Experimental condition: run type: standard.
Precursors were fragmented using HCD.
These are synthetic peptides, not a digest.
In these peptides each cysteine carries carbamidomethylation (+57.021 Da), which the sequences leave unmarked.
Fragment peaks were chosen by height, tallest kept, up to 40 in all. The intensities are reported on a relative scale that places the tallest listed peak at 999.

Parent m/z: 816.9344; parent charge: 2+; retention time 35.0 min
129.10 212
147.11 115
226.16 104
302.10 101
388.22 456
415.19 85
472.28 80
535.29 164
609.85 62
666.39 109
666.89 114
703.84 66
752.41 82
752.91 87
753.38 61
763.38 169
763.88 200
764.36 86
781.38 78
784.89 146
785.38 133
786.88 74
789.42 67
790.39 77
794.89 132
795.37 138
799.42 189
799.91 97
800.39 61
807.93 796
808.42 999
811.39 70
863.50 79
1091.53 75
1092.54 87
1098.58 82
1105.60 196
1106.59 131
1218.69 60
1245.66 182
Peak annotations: 147.11 is y1 +K, 388.22 is y4 +PSG, 535.29 is y5 +F, 863.50 is y8 +TKV, 1105.60 is y10 +NQ, 1218.69 is y11 +L, 609.85 is y11++, 666.39 is y12++ +L, 752.41 is y14++ +GD, 302.10 is b3 +EGD, 415.19 is b4 +L, 1098.58 is b10, 1245.66 is b11 +F, 129.10 is y1-H2O, 807.93 is parent-H2O++, 808.42 is parent-NH3++, 752.91 is y14++ isotope
Matches: {"EGDLLNQTKVFPSGK": 0.99}
Modifications: none | Formula: C72H117N19O24 | Share of listed intensity explained: 61% | Residues the ladder does not order: G2-D3, N6-Q7, T8-V10, P12-G14